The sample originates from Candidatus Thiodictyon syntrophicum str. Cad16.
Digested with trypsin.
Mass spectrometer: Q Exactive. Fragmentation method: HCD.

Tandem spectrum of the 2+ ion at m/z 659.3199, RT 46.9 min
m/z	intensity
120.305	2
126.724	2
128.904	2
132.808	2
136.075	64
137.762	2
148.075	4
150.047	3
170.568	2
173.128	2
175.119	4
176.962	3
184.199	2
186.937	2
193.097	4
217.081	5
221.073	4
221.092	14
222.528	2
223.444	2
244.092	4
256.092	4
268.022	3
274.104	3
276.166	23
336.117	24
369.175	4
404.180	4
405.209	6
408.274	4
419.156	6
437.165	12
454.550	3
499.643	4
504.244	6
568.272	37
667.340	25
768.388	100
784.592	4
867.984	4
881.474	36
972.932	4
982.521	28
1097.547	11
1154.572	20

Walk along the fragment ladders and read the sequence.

Neutral precursor mass: 1316.625 Da, from m/z 659.3199 at charge 2+.

y ladder, read from the C-terminal end, beginning with water plus a proton (19.018):
y1 175.119: +156.101 = R
y2 276.166: +101.047 = T
y3 405.209: +129.043 = E
y4 568.272: +163.063 = Y
y5 667.340: +99.068 = V
y6 768.388: +101.048 = T
y7 881.474: +113.086 = L/I
y8 982.521: +101.047 = T
y9 1097.547: +115.026 = D
y10 1154.572: +57.025 = G
Step from the final y ion to the whole peptide (MH+): 163.06 = Y

We read the b series from the N-terminus, starting from a proton (1.007):
b2 221.092: +220.085 = possibly G + Y
b3 336.117: +115.025 = D
b4 437.165: +101.048 = T

The sequence assigned to this spectrum is YGDTLTVYETR, and its computed mass is 1316.625 Da. The masses do not tell L from I, so that choice is not read from the ladders.

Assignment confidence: very strong
Assigned peaks:
768.39	y(6)+
136.08	imm(Y)
568.27	y(4)+
881.47	y(7)+
982.52	y(8)+
667.34	y(5)+
336.12	b(3)+
276.17	y(2)+
1154.57	y(10)+
221.09	b(2)+
437.17	b(4)+
1097.55	y(9)+
419.16	b(4)-H2O+
405.21	y(3)+
217.08	internal DT
175.12	y(1)+
256.09	internal GDT-H2O
193.10	a(2)+
274.10	internal GDT